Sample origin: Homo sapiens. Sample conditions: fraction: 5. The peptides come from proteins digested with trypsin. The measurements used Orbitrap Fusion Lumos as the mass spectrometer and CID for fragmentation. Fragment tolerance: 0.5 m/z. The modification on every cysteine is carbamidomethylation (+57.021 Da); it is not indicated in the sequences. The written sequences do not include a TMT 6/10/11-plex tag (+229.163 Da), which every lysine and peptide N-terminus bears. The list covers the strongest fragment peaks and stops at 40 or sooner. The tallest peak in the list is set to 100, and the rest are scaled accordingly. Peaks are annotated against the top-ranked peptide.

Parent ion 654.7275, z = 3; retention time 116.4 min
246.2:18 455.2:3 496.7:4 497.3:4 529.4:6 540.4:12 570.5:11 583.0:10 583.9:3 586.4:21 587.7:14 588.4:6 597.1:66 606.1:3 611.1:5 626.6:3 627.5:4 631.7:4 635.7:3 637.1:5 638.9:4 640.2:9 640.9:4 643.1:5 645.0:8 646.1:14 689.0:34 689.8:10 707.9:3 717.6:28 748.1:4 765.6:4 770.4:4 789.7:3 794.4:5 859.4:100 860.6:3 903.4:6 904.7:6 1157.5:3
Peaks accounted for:
246.2,y2
529.4,y5
540.4,b8^2
586.4,y6
597.1,b9^2
689.0,b11^2
717.6,b12^2
765.6,b5-NH3
770.4,y8
859.4,b15^2
Best hit: RVPLSPLSLLAGPADAR (fairly high, 90%)
Formula: C85[13C]4H153N24[15N]O24; Precursor mass error: -0.9 ppm; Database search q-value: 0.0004; Taxon: Homo sapiens; Order not fixed by the main ion series: R1-S8, L10-A11, P13-D15, A16-R17